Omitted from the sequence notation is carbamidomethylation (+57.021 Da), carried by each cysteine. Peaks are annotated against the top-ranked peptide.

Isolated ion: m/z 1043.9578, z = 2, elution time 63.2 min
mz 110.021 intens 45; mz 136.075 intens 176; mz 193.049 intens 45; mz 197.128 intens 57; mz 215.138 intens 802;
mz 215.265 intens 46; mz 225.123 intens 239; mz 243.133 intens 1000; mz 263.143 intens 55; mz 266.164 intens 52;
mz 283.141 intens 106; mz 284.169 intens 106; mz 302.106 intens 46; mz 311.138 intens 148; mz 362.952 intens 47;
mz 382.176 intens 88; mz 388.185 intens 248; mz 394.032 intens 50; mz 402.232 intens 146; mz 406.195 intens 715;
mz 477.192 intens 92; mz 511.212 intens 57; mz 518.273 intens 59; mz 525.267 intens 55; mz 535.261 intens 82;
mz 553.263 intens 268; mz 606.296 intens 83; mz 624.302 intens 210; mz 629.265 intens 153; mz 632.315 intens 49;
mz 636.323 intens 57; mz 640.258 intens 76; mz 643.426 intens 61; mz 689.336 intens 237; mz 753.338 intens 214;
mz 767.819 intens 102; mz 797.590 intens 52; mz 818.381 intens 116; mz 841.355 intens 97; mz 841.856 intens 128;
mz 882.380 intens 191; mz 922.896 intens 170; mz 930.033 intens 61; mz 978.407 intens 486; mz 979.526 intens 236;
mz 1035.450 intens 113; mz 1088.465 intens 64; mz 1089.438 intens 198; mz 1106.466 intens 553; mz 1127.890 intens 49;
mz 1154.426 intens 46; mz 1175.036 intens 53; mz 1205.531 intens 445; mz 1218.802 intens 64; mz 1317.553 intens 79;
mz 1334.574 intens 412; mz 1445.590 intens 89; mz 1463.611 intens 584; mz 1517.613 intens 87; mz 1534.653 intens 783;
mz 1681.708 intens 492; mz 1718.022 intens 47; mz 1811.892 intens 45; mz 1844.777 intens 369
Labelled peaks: 284.169 [y2], 518.273 [y4], 632.315 [y5], 689.336 [y6], 818.381 [y7], 978.407 [y8], 1106.466 [y9], 1205.531 [y10], 1334.574 [y11], 1463.611 [y12], 1534.653 [y13], 767.819 [y13 2+], 1681.708 [y14], 841.355 [y14 2+], 1844.777 [y15], 922.896 [y15 2+], 243.133 [b2], 406.195 [b3], 553.263 [b4], 624.302 [b5], 753.338 [b6], 882.380 [b7], 1088.465 [y9-H2O], 1089.438 [y9-NH3], 1317.553 [y11-NH3], 1445.590 [y12-H2O], 1517.613 [y13-NH3], 225.123 [b2-H2O], 388.185 [b3-H2O], 535.261 [b4-H2O], 606.296 [b5-H2O], 215.138 [a2], 525.267 [a4], 1035.450 [p-NH3 2+], 283.141 [int(YF-CO)], 311.138 [int(YF)], 382.176 [int(YFA)], 477.192 [int(FAEE)], 136.075 [Y immonium], 841.856 [y14 2+ M+1]
Ranked matches:
  [+42.0106]-TVYFAEEVQCEGNSFHK (confidence 99%)
Theoretical neutral mass: 2085.9102 Da
Precursor mass error: -4.4 ppm
Share of listed intensity explained: 86%
From protein: Cysteine and glycine-rich protein 1 (CSRP1, P21291)
Location: 16-32
Organism: Homo sapiens
Measured neutral mass: 2085.901 Da

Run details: Origin (species): Homo sapiens. Proteins were cut into peptides with trypsin. For these spectra the fragmentation method was HCD.